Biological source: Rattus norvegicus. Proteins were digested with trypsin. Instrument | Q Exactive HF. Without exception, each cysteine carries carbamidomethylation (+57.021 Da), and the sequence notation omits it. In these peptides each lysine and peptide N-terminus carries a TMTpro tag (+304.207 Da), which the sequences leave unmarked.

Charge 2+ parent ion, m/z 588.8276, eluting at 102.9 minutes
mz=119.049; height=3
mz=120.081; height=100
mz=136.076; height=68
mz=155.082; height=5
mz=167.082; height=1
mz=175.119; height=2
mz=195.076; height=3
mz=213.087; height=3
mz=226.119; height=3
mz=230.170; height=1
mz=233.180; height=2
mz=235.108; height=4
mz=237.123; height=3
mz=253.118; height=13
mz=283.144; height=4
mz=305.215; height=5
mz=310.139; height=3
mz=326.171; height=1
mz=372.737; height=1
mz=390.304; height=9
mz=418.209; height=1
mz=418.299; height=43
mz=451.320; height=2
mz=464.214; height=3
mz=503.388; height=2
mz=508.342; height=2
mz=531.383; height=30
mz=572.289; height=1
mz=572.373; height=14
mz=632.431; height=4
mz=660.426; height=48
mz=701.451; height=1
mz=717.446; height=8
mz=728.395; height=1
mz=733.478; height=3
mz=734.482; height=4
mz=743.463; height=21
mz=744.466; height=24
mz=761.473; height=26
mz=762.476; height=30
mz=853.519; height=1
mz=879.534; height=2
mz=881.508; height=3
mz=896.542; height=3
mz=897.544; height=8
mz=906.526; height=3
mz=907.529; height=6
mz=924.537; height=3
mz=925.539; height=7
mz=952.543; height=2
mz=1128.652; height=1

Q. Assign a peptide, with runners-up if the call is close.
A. LIETYFS - highly likely

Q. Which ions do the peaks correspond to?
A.
120.08 F immonium
136.08 Y immonium
235.11 y2-H2O
253.12 y2
305.22 cleaved tag
390.30 a1
418.30 b1
503.39 a2
531.38 b2
632.43 a3
660.43 b3
733.48 a4
743.46 b4-H2O
761.47 b4
896.54 a5
906.53 b5-H2O
924.54 b5